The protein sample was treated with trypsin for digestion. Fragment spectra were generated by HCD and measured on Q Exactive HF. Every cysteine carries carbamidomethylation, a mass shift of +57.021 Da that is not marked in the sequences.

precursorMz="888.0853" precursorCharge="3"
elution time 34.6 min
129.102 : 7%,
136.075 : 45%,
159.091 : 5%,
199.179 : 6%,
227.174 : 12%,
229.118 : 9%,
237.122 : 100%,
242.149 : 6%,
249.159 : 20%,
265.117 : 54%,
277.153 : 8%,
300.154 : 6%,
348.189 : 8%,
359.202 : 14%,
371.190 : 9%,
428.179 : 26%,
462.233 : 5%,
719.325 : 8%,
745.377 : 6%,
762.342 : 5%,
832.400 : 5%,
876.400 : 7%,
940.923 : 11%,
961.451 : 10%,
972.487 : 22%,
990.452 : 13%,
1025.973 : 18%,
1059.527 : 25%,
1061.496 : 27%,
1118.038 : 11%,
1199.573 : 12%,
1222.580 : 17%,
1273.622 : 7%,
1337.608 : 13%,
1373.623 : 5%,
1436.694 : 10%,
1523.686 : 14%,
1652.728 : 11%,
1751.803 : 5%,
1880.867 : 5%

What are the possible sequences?
TYYIAAVEVEWDYSPQREWEK
Reliability: almost certain, 99%
Could also be: n/a

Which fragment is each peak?
129.102 y1-H2O | 136.075 Y immonium | 159.091 W immonium | 229.118 int(VE) | 237.122 a2 | 242.149 int(AAV) | 249.159 int(YI-CO) | 265.117 b2 | 277.153 int(YI) | 300.154 int(AVE) | 348.189 int(YIA) | 371.190 int(AAVE) | 428.179 b3 | 462.233 y3 | 762.342 y11++ | 876.400 y13++ | 940.923 y14++ | 972.487 y7 | 990.452 y15++ | 1025.973 y16++ | 1059.527 y8 | 1061.496 y17++ | 1118.038 y18++ | 1199.573 y19++ | 1222.580 y9 | 1337.608 y10 | 1523.686 y11 | 1652.728 y12 | 1751.803 y13

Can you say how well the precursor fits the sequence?
The error is -1.8 ppm relative to the theoretical m/z of 888.0869.